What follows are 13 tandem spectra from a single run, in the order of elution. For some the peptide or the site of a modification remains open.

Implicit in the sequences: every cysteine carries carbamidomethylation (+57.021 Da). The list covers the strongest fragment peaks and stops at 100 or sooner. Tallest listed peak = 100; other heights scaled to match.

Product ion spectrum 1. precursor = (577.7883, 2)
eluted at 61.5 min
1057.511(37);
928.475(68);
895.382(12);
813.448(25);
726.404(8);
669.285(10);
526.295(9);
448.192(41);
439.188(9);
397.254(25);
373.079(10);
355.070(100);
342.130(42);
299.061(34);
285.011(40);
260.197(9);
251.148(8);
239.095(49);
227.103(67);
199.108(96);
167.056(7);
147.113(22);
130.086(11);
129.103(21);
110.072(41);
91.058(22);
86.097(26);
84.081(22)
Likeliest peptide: unknown

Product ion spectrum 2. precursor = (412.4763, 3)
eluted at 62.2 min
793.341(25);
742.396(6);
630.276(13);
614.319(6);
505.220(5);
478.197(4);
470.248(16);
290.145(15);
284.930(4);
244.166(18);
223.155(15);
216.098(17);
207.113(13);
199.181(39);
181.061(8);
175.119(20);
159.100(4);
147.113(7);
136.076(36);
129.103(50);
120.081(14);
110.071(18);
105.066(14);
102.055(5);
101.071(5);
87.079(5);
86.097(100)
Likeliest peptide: no peptide assigned

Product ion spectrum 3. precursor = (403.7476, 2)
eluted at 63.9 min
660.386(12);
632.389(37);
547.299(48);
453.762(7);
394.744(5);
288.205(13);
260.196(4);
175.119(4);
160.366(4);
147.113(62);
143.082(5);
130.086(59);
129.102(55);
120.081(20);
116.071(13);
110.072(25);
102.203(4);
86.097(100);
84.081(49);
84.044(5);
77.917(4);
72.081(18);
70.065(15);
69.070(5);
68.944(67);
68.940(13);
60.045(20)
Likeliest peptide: not identified

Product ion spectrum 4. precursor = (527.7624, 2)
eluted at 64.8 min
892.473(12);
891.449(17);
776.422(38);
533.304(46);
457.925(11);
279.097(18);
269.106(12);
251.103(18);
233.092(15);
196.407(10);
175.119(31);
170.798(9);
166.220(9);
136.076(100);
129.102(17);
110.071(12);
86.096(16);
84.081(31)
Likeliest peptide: YDGSVTASVR [high, 90%]
PTMs: none
Molecular formula: C44H71N13O17
Error: +1.1 ppm
Share of listed intensity explained: 63%
Organism: Caenorhabditis elegans
Matched peaks: imm Y = 136.076 | y(1) = 175.119 | a(2) = 251.103 | b(2) = 279.097 | y(5) = 533.304 | y(8) = 776.422 | y(9) = 891.449

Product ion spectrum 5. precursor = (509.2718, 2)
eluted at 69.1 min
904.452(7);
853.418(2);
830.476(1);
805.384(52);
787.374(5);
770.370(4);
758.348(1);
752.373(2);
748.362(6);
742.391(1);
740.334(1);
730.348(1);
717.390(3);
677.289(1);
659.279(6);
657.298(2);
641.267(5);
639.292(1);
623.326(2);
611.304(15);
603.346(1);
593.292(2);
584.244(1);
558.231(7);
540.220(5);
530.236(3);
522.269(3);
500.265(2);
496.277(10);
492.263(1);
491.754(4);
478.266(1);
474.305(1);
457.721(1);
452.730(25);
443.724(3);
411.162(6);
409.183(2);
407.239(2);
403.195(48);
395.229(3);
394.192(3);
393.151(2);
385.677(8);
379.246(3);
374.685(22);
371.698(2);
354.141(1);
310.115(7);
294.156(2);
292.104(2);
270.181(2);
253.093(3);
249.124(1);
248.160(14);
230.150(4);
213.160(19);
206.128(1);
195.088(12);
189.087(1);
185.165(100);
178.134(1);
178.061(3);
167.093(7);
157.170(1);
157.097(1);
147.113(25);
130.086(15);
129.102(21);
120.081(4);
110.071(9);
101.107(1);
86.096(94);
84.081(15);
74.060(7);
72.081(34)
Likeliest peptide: unknown

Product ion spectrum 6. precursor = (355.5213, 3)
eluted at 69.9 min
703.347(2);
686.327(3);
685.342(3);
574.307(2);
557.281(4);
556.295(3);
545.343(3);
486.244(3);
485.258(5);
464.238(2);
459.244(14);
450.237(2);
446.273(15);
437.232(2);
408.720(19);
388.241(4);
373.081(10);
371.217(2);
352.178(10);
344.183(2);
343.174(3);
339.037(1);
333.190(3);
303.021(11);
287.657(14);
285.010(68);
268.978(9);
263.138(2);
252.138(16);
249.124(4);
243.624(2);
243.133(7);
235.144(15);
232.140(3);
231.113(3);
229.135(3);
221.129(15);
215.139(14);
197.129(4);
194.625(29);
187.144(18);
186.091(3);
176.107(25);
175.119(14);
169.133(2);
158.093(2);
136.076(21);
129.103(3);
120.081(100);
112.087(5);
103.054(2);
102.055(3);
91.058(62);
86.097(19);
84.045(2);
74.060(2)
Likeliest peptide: no reliable match

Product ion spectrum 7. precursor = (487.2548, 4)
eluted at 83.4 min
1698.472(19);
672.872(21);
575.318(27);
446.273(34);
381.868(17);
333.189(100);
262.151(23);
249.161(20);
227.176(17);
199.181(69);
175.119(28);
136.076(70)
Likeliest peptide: DKLAHPPPLSEGEELASR [high, 90%]
PTMs: none
Molecular formula: C84H136N24O29
Error: -0.2 ppm
Share of listed intensity explained: 48%
Organism: Caenorhabditis elegans
Matched peaks: y(1) = 175.119 | y(2) = 262.151 | y(3) = 333.189 | y(4) = 446.273 | y(5) = 575.318

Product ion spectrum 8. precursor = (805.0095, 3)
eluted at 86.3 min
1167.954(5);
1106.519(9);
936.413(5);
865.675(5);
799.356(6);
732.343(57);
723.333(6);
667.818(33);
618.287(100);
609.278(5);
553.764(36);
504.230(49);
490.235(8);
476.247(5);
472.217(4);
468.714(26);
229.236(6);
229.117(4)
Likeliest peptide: unidentified

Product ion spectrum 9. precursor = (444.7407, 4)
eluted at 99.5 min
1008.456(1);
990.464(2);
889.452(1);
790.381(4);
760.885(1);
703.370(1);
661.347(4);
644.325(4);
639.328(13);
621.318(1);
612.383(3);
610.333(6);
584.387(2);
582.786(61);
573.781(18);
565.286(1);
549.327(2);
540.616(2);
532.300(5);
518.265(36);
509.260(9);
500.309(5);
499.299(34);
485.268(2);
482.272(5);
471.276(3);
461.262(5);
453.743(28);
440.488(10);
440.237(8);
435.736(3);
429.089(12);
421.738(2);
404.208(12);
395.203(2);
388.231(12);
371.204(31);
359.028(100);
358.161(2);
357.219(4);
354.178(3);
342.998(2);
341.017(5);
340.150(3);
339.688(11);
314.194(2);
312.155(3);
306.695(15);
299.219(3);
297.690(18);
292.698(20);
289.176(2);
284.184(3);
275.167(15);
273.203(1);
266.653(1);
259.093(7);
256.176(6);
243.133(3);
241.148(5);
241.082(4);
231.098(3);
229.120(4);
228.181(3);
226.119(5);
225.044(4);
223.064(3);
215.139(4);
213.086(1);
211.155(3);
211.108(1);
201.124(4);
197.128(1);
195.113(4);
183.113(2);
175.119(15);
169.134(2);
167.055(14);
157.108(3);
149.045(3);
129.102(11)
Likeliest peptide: not identified

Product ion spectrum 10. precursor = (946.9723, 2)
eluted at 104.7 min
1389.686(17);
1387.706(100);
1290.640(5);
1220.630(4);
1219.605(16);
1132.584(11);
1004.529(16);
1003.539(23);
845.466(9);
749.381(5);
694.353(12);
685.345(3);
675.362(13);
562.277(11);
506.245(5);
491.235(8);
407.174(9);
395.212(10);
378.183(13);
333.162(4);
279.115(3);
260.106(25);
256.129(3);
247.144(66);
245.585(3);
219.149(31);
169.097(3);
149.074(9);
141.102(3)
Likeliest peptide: not identified

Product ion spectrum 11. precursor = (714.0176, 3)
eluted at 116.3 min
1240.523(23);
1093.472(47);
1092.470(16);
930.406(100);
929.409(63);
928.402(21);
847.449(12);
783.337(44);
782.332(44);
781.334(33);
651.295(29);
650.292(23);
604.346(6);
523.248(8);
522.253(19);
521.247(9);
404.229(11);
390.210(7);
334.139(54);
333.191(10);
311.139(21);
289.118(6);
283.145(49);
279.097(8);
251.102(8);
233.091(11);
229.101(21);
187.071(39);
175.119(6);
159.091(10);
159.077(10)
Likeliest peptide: none found
Seems to contain ions of: GEFYFMEMNTR, charge 2, m/z 712.80; its peaks: y(1) = 175.119 | b(2) = 187.071 | b(3) = 334.139 | y(3) = 390.210 | y(4) = 521.247 | y(5) = 650.292 | y(6) = 781.334 | y(7) = 928.402

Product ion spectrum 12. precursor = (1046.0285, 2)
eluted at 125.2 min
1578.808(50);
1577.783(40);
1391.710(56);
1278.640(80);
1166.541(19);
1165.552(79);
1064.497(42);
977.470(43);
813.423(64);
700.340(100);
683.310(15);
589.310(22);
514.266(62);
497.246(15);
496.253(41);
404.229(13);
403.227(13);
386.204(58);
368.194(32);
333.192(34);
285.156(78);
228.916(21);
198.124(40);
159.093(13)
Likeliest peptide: unidentified

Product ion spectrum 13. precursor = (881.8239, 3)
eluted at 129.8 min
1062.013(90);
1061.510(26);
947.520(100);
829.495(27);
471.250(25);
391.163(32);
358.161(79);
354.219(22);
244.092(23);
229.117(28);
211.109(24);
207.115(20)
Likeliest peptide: (ac)-SVEIAQLNKLDTTKLPEASVAFVK [low, 60%]
Matched peaks: b(2)-H2O = 211.109 | b(2) = 229.117 | b(3) = 358.161 | b(4) = 471.250 | y(9) = 947.520

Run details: Organism(s): Caenorhabditis elegans. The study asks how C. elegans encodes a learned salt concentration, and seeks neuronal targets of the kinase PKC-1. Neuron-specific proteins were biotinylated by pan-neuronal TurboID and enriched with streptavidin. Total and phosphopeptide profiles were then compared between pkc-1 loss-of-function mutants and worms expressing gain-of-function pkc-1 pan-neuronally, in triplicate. Young adult worms sonicated in PTS buffer; biotinylated proteins enriched on streptavidin agarose; reduced, alkylated, trypsin digested, detergent removed, C18 desalted. Sample details: material: whole animals, neuronal proteins labelled by TurboID; genotype: pkc-1(nj3) loss of function; pan-neuronal TurboID; time: young adult; extract: streptavidin-enriched proteins, total peptides. Proteins were proteolysed with trypsin. Measured on Q Exactive HF (HCD).